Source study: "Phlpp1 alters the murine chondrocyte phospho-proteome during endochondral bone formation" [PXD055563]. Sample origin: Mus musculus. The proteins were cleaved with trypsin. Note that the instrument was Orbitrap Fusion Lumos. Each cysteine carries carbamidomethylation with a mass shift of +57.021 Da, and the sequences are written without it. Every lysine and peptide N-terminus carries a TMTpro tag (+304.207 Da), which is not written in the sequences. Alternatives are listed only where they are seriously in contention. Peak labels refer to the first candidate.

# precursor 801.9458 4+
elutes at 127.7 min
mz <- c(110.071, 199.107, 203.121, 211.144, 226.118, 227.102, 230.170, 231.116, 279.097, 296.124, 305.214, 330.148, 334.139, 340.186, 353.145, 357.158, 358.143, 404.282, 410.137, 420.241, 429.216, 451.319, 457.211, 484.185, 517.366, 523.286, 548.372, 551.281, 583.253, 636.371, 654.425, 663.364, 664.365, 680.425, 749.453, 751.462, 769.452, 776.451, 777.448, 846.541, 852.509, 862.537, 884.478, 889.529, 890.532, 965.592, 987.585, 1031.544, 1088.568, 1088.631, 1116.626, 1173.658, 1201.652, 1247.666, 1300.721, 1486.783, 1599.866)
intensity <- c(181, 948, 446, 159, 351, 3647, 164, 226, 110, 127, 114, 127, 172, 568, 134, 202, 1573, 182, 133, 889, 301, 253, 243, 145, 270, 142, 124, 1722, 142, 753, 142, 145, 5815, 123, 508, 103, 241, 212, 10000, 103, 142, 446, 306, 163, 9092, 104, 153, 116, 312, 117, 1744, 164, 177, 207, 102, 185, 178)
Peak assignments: 110.071 Imm-H, 305.214 intact tag, 404.282 b1, 451.319 y1, 517.366 b2, 654.425 b3, 680.425 y3, 751.462 y4, 769.452 b4, 852.509 y5, 884.478 b5, 965.592 y6, 1031.544 b6, 1088.568 b7, 1173.658 a8, 1201.652 b8, 1300.721 b9, 1486.783 b11, 1599.866 b12
Putative peptide: VIHDN(+0.98)FGIVEGLMTTVHAITATQK
Certainty: 0.90
Mods: deamidation on N5
Formula: C131[13C]14H236N32[15N]4O42S
Calculated mass: 3203.7510 Da
Order taken from the database: E10-G11, M13-A18, T22-Q23